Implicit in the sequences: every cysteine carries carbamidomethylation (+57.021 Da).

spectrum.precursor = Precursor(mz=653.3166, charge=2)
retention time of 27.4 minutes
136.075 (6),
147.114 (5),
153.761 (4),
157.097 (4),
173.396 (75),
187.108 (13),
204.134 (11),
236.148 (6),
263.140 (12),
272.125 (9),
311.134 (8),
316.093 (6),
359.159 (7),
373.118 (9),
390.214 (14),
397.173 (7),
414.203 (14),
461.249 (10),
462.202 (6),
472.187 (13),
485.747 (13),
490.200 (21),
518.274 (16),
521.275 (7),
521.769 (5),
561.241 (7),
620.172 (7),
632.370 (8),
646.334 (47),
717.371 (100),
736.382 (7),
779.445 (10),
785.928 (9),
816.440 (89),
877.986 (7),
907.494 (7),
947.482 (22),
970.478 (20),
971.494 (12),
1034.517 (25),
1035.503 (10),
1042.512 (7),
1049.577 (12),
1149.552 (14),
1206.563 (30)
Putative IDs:
* VGDSMVAGQAWGK	confident
Modifications: none
Chemical formula: C56H88N16O18S
Calculated monoisotopic mass: 1304.6183 Da
Matched intensity: 59%
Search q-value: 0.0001
Protein match: Translation initiation factor IF-2 (infB, A0A0D8FYI4)
Position in protein: 620-632
Interpreted peaks: y1 (147.114), b2 (157.097), y2-NH3 (187.108), y2 (204.134), b3 (272.125), b4 (359.159), y3 (390.214), y4 (461.249), a5 (462.202), b5-H2O (472.187), b5 (490.200), y6 (646.334), y7 (717.371), y8 (816.440), y9 (947.482), y10 (1034.517), y11 (1149.552), y12 (1206.563)

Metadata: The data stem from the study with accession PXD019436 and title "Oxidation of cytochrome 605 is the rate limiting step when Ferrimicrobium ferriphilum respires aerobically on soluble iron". Derived from Ferrimicrobium acidiphilum DSM 19497. The study asks which respiratory proteins let the acidophilic actinobacterium Ferrimicrobium acidiphilum oxidise extracellular ferrous iron, combining in situ absorbance kinetics on intact cells with genomic and proteomic analysis. For the proteome, a single cell pellet was digested and fractionated offline into 12 fractions, each analysed by LC-MS/MS. Sample conditions: run type: fraction series; strain: DSM 19497; material: cells; fraction: basic reverse phase fraction 08. The peptides result from digestion with trypsin. Which instrument and fragmentation? Orbitrap Fusion and HCD.